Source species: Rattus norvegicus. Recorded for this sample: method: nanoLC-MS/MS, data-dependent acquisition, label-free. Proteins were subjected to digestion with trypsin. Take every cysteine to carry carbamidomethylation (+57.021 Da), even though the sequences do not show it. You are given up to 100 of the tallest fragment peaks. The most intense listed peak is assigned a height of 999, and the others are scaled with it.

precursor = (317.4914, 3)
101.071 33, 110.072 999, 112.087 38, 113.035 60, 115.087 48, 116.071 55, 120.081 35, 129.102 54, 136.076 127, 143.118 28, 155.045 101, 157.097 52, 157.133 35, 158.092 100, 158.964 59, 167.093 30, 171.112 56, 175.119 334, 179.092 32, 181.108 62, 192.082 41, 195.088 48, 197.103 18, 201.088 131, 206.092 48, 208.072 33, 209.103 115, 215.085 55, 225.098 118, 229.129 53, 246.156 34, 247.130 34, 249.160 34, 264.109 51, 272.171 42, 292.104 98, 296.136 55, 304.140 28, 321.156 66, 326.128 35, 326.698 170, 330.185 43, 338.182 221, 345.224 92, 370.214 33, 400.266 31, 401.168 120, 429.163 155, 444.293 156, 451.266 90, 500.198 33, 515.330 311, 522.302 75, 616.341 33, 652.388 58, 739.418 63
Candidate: GN[-17.0265]HHALYR, leaning
Observed mass: 949.452 Da
Assigned peaks: 110.072 = immonium H | 112.087 = immonium R-NH3 | 136.076 = immonium Y | 155.045 = b2 | 158.092 = y1-NH3 | 175.119 = y1 | 181.108 = internal HA-CO | 209.103 = internal HA | 215.085 = b4²⁺ | 264.109 = a3 | 292.104 = b3 | 321.156 = y2-NH3 | 330.185 = y5²⁺ | 338.182 = y2 | 401.168 = a4 | 429.163 = b4 | 451.266 = y3 | 500.198 = b5 | 522.302 = y4